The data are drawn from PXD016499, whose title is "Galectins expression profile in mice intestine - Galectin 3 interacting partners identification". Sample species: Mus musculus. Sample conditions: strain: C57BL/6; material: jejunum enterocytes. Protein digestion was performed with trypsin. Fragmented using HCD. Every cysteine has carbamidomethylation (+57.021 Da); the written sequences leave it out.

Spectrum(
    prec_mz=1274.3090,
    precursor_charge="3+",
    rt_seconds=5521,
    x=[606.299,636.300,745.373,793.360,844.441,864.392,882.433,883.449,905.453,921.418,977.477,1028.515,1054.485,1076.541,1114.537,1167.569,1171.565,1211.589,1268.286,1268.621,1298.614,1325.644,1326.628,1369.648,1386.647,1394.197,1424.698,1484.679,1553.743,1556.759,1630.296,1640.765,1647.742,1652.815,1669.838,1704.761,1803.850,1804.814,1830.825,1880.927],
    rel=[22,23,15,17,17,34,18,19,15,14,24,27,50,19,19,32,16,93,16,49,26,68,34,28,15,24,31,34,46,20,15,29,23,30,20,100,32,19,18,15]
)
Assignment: EGVYITEEIHNTGLLSALDLVEVNPHLATSEEEAK
ID confidence: secure, 99%
Modified residues: none
Chemical formula: C167H266N42O60
Calculated mass: 3819.9054 Da
Mass error: -0.1 ppm
Bonds covered: 17 of 34
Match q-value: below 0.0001
Protein: Arginase-2, mitochondrial (Arg2, O08691)
Location: 275-309
Order taken from the database: E1-E8, N11-T12, G13-L14, S16-L18, T29-K35
Annotated peaks:
ion	m/z
y11	1211.589
y12	1325.644
prec-NH3^3	1268.621
y14	1553.743
y8	864.392
y13	1424.698
y15	1652.815
b19^2	1028.515
y9	977.477
y26^2	1394.197
y11^2	606.299
b15	1669.838
b14	1556.759
y10	1114.537
y20^2	1076.541
y16^2	883.449
y7	793.360
b10	1171.565
b12	1386.647
b17-H2O^2	905.453
y17	1880.927
b8	921.418